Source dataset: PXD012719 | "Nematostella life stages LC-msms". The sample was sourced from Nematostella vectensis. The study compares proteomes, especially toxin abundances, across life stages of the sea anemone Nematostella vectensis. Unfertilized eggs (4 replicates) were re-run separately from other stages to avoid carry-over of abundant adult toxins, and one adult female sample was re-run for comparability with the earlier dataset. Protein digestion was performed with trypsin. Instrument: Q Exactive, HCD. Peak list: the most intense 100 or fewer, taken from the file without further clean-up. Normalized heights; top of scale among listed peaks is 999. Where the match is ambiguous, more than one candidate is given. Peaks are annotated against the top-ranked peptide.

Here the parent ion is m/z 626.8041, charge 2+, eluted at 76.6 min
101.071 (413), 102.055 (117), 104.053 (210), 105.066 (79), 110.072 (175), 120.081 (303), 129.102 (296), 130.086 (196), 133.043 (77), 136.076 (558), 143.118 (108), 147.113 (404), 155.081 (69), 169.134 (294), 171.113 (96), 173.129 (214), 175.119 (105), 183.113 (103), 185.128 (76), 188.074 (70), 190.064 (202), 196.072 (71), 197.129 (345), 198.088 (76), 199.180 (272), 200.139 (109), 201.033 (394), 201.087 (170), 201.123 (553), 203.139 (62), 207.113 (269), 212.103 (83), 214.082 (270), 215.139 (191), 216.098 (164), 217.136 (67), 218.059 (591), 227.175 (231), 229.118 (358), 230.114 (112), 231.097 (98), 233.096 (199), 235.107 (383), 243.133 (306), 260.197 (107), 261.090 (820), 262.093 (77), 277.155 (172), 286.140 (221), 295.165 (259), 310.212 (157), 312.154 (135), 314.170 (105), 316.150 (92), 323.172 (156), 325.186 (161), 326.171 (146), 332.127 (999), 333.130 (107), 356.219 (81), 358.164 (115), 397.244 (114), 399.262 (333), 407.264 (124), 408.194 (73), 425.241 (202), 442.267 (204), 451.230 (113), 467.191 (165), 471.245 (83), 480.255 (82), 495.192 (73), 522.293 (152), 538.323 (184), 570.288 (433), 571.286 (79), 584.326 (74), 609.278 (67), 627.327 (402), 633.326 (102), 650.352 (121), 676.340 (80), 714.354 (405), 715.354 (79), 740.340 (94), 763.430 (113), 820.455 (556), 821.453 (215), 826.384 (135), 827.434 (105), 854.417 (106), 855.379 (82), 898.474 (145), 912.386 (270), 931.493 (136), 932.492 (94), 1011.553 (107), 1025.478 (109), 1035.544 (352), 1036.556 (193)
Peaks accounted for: 147.11 y1+ +K, 260.20 y2+ +I, 407.26 y3+ +F, 522.29 y4+ +D, 650.35 y5+ +Q, 763.43 y6+ +L, 820.46 y7+ +G, 1035.54 y9+ +SQ, 218.06 b2+ +GC[Carbamidomethyl], 129.10 y1-H2O+, 130.09 y1-NH3+, 633.33 y5-NH3+, 931.49 y8-NH3+, 190.06 a2+, 101.07 immonium Q, 120.08 immonium F, 133.04 immonium C(cam), 821.45 y7+ isotope, 932.49 y8-NH3+ isotope, 1036.56 y9+ isotope
Ranked matches:
1) GC[Carbamidomethyl]SQGLQDFIK (99%)
Formula: C53H85N15O18S
Calculated monoisotopic mass: 1251.5918 Da
Error: +1.5 ppm
Residues the ladder does not order: G1-C2, S3-Q4